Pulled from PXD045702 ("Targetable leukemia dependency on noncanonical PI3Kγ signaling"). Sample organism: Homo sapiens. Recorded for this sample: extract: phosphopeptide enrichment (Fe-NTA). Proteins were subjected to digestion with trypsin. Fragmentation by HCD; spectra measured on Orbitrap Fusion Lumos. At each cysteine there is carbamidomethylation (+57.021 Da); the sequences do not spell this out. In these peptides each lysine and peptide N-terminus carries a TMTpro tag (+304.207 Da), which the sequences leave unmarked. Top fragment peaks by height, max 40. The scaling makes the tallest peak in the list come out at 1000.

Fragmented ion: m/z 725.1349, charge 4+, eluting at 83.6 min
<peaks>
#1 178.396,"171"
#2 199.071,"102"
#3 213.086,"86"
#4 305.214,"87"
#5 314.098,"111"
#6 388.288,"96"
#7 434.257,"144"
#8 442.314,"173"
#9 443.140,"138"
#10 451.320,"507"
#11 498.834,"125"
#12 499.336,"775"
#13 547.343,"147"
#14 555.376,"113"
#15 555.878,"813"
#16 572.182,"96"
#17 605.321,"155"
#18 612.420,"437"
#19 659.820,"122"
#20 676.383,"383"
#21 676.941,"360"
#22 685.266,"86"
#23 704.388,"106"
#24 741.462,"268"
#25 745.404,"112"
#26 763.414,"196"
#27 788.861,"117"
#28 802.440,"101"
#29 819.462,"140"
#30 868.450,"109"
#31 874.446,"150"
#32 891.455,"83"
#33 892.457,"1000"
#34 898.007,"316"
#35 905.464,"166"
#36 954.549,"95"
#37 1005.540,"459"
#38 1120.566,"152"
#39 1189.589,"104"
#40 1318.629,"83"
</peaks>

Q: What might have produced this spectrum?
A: EIESEIDS[Phospho]EEELINKK
Certainty: 99%

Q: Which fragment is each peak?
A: [(305.214, "whole tag"), (434.257, "b1"), (442.314, "y2^2"), (451.320, "y1"), (499.336, "y3^2"), (547.343, "b2"), (555.878, "y4^2"), (612.420, "y5^2"), (676.383, "b3"), (676.941, "y6^2"), (741.462, "y7^2"), (745.404, "b4-H2O"), (763.414, "b4"), (874.446, "b5-H2O"), (892.457, "b5"), (898.007, "y10-H3PO4^2"), (954.549, "y11-H3PO4^2"), (1005.540, "b6"), (1120.566, "b7"), (1189.589, "b8-H3PO4"), (1318.629, "b9-H3PO4")]

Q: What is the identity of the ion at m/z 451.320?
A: Peak m/z 451.320 -> y1: the last residue (K), charge 1+.

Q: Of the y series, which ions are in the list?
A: y1, y2, y3, y4, y5, y6 and y7.

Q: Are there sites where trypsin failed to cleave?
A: Count: 1. Location: after K15.